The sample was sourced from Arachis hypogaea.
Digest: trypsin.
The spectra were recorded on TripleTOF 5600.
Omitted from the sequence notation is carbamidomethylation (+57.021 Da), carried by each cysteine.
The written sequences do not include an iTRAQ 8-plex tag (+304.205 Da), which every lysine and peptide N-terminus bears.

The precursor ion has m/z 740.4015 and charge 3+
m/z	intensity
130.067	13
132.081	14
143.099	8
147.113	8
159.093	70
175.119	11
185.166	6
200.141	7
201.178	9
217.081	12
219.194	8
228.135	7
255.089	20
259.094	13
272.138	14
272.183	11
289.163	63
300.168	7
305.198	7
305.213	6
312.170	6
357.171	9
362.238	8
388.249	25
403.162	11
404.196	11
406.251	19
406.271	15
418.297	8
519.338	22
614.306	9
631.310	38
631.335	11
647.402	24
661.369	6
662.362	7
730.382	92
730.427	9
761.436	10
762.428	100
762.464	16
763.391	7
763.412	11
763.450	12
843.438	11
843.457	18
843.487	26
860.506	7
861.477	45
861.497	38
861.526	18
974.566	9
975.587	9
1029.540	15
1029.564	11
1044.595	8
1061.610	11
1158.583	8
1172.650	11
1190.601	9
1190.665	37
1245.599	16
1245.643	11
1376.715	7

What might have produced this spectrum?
{"TLQDVISEWIVNLDNR": "99%"}

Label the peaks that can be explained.
imm. W 159.093
y1 175.119
int(NL-28) 200.141
int(SE) 217.081
int(NL) 228.135
y2-17 272.138
y2 289.163
int(WI) 300.168
cleaved tag 305.213
int(SEW) 403.162
y3 404.196
b2 519.338
y10-18^2+ 614.306
y5 631.310
b3 647.402
y6 730.382
b4 762.428
y7 843.457
b5-18 843.487
b5 861.497
b6 974.566
y8 1029.540
b7-17 1044.595
b7 1061.610
y9 1158.583
b8-18 1172.650
b8 1190.665
y10 1245.643
b9 1376.715